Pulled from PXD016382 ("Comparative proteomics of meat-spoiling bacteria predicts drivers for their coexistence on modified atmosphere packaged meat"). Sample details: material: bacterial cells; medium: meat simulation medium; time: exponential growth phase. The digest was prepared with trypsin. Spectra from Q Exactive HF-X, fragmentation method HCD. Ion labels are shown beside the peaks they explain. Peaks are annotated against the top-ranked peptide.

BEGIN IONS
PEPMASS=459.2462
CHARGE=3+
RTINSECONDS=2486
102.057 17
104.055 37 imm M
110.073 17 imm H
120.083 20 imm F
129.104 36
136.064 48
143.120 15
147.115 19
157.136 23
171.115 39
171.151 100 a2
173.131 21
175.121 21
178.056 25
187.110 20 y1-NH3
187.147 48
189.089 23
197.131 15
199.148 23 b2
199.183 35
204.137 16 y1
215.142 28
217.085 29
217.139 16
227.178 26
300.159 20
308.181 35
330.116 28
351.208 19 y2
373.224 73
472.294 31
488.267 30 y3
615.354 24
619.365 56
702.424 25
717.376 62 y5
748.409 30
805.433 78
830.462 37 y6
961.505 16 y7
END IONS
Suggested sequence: VVDTMITQHFK(+57.02)
Assignment confidence: 35%
Also possible: VVDTMITQH(+57.02)FK (25%); something else (40%)
Neutral mass: 1374.717 Da